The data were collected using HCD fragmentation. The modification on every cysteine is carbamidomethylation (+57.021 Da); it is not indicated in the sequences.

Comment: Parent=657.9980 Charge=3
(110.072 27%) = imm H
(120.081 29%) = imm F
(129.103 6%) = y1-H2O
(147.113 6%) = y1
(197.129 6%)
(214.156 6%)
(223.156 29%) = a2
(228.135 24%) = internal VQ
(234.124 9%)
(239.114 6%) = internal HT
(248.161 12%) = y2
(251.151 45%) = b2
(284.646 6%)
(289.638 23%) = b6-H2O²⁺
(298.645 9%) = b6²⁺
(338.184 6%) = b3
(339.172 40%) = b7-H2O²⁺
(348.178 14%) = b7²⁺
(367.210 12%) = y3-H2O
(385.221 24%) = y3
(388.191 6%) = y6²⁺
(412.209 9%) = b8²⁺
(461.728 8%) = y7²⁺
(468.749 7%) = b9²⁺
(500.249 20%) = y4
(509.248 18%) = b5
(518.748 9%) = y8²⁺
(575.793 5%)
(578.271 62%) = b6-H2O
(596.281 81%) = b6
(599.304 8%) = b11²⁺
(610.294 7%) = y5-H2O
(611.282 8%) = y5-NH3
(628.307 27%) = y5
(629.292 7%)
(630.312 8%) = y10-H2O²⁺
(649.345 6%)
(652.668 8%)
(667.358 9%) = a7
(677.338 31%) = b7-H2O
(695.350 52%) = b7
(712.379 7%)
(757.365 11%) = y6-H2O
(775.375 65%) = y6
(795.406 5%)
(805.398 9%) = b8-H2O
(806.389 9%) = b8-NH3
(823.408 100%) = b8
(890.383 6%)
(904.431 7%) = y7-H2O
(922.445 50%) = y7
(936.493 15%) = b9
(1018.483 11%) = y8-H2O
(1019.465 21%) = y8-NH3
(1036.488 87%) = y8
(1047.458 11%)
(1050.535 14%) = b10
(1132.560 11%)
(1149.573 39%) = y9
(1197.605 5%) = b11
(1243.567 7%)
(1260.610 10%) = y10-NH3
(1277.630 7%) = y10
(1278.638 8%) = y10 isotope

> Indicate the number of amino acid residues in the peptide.
Residues: 17.

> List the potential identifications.
HLSNGSVQINFFQDHTK
Certainty: almost certain
Not ruled out: -

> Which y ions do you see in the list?
y1, y2, y3, y4, y5, y6, y7, y8, y9 and y10.

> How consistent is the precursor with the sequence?
The m/z should be 657.9939 in theory, so the error is +6.2 ppm.